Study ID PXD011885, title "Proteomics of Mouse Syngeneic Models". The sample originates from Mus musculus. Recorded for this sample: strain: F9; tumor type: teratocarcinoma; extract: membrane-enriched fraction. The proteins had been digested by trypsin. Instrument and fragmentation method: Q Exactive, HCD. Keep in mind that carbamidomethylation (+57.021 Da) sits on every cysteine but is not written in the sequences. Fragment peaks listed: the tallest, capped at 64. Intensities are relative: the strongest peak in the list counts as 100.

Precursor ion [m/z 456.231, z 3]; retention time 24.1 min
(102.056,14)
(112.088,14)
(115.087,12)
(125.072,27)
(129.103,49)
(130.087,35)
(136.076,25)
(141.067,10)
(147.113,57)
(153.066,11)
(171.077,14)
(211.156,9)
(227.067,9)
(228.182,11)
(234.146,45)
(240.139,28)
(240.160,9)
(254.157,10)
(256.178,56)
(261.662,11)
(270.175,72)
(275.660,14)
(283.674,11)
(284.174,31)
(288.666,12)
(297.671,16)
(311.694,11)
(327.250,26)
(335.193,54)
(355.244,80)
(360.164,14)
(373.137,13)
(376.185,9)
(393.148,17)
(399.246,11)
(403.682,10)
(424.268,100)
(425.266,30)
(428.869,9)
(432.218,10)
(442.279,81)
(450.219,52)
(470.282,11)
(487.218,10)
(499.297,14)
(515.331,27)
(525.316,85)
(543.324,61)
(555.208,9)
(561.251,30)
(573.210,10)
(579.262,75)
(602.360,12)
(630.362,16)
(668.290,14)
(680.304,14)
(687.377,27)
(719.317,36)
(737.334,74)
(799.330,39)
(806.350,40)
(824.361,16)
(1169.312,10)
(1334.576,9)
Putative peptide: RVVSTSGTEDTSK
Confidence in the match: fairly confident, 90%
Formula: C54H95N17O24
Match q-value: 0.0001
Species: Mus musculus
Residues the ladder does not order: R1-V2
Explained peaks: 424.27 b4-H2O, 525.32 b5-H2O, 442.28 b4, 355.24 b3, 579.26 y5, 737.33 y7, 543.32 b5, 147.11 y1, 256.18 b2, 335.19 y3, 450.22 y4, 129.10 y1-H2O, 234.15 y2, 806.35 y8-H2O, 719.32 y7-H2O, 130.09 y1-NH3, 561.25 y5-H2O, 515.33 a5, 687.38 b7, 327.25 a3, 824.36 y8, 630.36 b6, 102.06 imm E, 360.16 y7-H2O++, 112.09 imm R-NH3, 680.30 y6, 602.36 a6, 228.18 a2, 403.68 y8-H2O++
Apparently also in the isolation window: RKNPAMYENDK, charge 3, m/z 455.89; its peaks: 376.19 y3, 399.25 b3, 668.29 y5, 799.33 y6